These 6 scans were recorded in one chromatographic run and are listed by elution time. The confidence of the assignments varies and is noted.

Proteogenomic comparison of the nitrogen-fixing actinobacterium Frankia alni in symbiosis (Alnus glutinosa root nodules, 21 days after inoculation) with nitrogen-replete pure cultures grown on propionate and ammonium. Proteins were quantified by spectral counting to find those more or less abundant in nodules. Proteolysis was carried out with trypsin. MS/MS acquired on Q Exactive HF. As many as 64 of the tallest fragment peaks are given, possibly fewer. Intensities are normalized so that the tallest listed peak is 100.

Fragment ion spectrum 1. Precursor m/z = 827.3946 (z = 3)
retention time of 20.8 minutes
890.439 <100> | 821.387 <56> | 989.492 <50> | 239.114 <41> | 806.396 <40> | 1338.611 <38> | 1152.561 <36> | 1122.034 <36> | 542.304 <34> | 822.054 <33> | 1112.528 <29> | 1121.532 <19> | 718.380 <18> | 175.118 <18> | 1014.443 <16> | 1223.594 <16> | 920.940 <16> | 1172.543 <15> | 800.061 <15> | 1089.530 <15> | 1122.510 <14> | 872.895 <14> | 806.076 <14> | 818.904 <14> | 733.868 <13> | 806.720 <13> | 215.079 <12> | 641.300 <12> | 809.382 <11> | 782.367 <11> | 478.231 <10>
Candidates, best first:
1. HTGVM[Oxidation]VGMGQKDAYVGDEAQSKR | 80%
2. HTGVMVGM[Oxidation]GQKDAYVGDEAQSKR | 10%
These differ only in where the modification sits.
Assigned peaks for the leading candidate: y(1) (175.118); b(2) (239.114); internal-KDAY (478.231); b(6) (641.300); y(6) (718.380); y(13)^2+ (733.868); precursor-H2O^3+ (821.387); b(17)-H2O^2+ (872.895); y(8) (890.439); y(9) (989.492); b(10) (1014.443); y(21)-CH4SO^2+ (1089.530); y(21)-H2O^2+ (1112.528); y(21)^2+ (1121.532); y(21)^2+ 13C (1122.034); y(10) (1152.561); y(11) (1223.594); y(12) (1338.611)

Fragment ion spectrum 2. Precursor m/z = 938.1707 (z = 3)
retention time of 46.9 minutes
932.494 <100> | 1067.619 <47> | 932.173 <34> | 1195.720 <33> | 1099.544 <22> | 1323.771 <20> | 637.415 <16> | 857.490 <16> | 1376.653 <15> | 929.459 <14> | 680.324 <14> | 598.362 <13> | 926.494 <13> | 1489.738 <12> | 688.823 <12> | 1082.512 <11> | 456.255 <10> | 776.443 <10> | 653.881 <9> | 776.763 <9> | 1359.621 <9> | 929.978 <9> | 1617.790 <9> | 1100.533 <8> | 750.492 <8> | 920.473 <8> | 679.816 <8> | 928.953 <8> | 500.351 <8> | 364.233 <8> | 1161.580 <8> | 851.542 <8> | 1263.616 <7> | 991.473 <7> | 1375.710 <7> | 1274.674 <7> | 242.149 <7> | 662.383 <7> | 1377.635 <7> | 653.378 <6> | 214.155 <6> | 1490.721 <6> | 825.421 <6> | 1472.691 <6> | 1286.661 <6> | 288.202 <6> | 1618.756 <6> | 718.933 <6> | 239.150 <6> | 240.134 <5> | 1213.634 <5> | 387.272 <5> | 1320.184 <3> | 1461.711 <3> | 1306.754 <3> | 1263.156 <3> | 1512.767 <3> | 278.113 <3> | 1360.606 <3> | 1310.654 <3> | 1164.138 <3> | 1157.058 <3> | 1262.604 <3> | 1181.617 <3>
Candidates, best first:
1. QLEDGRTLADYNIQKESTLHLVLR | 40%
2. QLEDGRTLADYNIQKESTLHLVIR | 40%
3. QLEDGRTIADYNIQKESTLHLVLR | 15%
Leucine and isoleucine cannot be told apart here.
Assigned peaks for the leading candidate: a(2) (214.155); b(2) (242.149); internal-YN (278.113); y(2) (288.202); internal-LHL (364.233); y(3) (387.272); y(4) (500.351); y(10)^2+ (598.362); y(5) (637.415); y(11)-H2O^2+ (653.378); y(11)-NH3^2+ (653.881); y(11)^2+ (662.383); b(12)-H2O^2+ (679.816); b(12)-NH3^2+ (680.324); b(12)^2+ (688.823); y(12)^2+ (718.933); y(6) (750.492); y(7) (851.542); y(14)^2+ (857.490); b(16)-H2O^2+ (928.953); b(16)-NH3^2+ (929.459); precursor-H2O^3+ (932.173); precursor-NH3^3+ (932.494); y(9) (1067.619); b(10)-NH3 (1082.512); b(10) (1099.544); b(20)^2+ (1157.058); y(20)^2+ (1164.138); y(10) (1195.720); b(21)^2+ (1213.634); b(11) (1262.604); b(22)^2+ (1263.156); y(11)-NH3 (1306.754); y(11) (1323.771); b(12)-NH3 (1359.621); b(12) (1376.653); b(13)-NH3 (1472.691); b(13) (1489.738); b(14) (1617.790)

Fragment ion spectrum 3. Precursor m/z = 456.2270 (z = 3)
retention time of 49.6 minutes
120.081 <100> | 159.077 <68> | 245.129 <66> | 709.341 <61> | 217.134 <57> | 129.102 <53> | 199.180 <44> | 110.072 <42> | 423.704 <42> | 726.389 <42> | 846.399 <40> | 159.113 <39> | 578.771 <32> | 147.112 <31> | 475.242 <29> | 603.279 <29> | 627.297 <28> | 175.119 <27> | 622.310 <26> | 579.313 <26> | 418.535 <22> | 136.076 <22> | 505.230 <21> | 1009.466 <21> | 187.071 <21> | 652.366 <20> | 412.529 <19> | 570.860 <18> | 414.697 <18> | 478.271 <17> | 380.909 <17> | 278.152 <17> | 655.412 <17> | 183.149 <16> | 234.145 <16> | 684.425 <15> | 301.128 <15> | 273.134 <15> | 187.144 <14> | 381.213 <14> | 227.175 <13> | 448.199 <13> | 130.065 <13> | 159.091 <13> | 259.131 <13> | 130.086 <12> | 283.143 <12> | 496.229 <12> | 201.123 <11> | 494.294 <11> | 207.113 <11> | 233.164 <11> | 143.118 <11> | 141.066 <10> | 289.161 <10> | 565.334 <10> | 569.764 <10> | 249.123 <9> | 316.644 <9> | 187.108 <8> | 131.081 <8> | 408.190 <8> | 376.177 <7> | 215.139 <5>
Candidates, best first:
1. LPFYHSFWNR | 99%
Modified residues: none
Assigned peaks: imm. H (110.072); imm. F (120.081); imm. Y (136.076); imm. W (159.091); y(1) (175.119); a(2) (183.149); y(2) (289.161); internal-PFY (408.190); y(6)-H2O^2+ (414.697); y(9)^3+ (418.535); y(6)^2+ (423.704); internal-FYH (448.199); y(3) (475.242); y(7)-H2O^2+ (496.229); y(8)-H2O^2+ (569.764); y(8)^2+ (578.771); y(4) (622.310); y(9)^2+ (627.297); y(5) (709.341); y(6) (846.399); y(7) (1009.466)

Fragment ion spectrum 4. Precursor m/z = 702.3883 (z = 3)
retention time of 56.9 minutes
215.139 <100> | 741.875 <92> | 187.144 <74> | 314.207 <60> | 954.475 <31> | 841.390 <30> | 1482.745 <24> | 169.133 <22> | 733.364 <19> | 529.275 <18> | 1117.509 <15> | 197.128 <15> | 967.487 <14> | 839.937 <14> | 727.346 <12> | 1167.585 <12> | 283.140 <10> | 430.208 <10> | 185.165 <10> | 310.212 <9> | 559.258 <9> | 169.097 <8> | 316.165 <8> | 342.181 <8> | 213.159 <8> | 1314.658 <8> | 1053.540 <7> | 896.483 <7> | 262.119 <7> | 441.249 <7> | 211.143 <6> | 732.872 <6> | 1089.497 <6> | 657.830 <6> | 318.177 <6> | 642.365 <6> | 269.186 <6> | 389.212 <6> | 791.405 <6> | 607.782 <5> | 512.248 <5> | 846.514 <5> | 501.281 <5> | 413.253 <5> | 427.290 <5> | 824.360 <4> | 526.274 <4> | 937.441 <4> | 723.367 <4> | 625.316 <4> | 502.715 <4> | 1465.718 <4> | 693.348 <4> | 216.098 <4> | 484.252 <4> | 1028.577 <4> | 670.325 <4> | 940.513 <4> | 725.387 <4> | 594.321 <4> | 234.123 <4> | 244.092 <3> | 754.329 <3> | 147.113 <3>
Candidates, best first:
1. TLVLPVPAFNVINGGSHAGNK | 99%
Modified residues: none
Assigned peaks: y(1) (147.113); internal-PA (169.097); internal-LV-CO (185.165); a(2) (187.144); b(2)-H2O (197.128); internal-LP (211.143); internal-LV (213.159); b(2) (215.139); internal-FN-CO (234.123); internal-FN (262.119); internal-VLP (310.212); b(3) (314.207); internal-PAF (316.165); y(3) (318.177); y(4) (389.212); b(4) (427.290); internal-PAFN (430.208); y(5) (526.274); internal-PAFNV (529.275); internal-PAFNVI (642.365); y(13)^2+ (657.830); y(7) (670.325); y(14)^2+ (693.348); y(8) (727.346); y(15)-H2O^2+ (732.872); y(15)-NH3^2+ (733.364); y(15)^2+ (741.875); y(16)^2+ (791.405); y(9)-NH3 (824.360); y(17)^2+ (839.937); y(9) (841.390); y(18)^2+ (896.483); y(10)-NH3 (937.441); y(10) (954.475); y(11) (1053.540); y(12) (1167.585); y(13) (1314.658); y(15)-NH3 (1465.718); y(15) (1482.745)

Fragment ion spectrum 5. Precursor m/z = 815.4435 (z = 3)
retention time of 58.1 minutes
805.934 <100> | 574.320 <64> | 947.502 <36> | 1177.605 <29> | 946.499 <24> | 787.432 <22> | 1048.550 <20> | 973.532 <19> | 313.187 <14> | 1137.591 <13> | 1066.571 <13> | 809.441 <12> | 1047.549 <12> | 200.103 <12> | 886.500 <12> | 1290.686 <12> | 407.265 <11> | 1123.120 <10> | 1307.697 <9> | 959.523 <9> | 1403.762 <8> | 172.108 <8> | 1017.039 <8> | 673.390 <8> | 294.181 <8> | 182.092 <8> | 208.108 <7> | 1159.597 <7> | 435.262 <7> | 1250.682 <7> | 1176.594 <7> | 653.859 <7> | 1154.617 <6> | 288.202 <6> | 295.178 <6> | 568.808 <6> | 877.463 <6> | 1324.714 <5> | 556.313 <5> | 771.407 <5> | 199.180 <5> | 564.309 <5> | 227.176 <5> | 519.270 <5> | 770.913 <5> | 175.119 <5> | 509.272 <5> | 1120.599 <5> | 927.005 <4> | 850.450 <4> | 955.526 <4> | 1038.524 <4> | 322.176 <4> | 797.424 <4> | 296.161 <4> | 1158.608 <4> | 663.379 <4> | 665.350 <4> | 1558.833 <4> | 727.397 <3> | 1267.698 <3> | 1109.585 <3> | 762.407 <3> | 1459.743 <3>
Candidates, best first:
1. QAIVDGLRDSVLGFSVNVPGTTAK | 99%
Modified residues: none
Assigned peaks: a(2) (172.108); b(2)-H2O (182.092); b(2) (200.103); b(3)-H2O (295.178); b(3)-NH3 (296.161); b(3) (313.187); b(5)-H2O (509.272); b(10)-H2O^2+ (519.270); y(6)-H2O (556.313); b(11)-H2O^2+ (568.808); y(6) (574.320); b(13)-H2O^2+ (653.859); y(7) (673.390); b(14)-H2O^2+ (727.397); b(15)-H2O^2+ (770.913); b(15)-NH3^2+ (771.407); y(8) (787.432); precursor-H2O^3+ (809.441); b(17)-H2O^2+ (877.463); y(9) (886.500); b(18)-H2O^2+ (927.005); y(10)-H2O (955.526); y(19)^2+ (959.523); y(10) (973.532); y(20)^2+ (1017.039); b(10)-NH3 (1038.524); y(21)^2+ (1066.571); y(11) (1120.599); y(22)^2+ (1123.120); b(11)-NH3 (1137.591); b(11) (1154.617); b(12)-NH3 (1250.682); b(12) (1267.698); b(13)-NH3 (1307.697); b(13) (1324.714); b(15) (1558.833)

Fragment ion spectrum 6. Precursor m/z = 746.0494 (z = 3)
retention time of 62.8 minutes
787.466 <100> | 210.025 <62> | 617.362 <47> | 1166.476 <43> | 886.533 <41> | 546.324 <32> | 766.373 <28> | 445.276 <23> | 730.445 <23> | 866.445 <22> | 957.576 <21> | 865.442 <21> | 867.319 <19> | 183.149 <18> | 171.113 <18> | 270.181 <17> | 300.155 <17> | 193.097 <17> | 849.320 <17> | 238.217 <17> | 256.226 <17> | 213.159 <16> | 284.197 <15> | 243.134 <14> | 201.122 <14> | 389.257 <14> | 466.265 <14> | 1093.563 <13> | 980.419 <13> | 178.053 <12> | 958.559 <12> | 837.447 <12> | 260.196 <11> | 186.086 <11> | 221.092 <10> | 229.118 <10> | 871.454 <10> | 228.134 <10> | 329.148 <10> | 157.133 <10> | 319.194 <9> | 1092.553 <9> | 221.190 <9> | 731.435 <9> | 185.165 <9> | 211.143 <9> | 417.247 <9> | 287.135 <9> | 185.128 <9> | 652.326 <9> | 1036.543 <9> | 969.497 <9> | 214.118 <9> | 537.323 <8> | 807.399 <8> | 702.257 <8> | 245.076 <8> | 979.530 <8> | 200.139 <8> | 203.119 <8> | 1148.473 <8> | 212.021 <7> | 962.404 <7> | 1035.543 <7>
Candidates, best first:
1. SGETEDTFIADLAVGLATGQIK | 90%
Modified residues: none
Assigned peaks: internal-AVG (228.134); y(2) (260.196); internal-VGL (270.181); internal-LAV (284.197); internal-TGQ (287.135); internal-IAD (300.155); y(4) (445.276); y(5) (546.324); y(6) (617.362); b(7)-H2O (702.257); y(7) (730.445); y(8) (787.466); b(8)-H2O (849.320); y(9) (886.533); y(10) (957.576); b(9)-H2O (962.404); b(9) (980.419); b(11)-H2O (1148.473); b(11) (1166.476)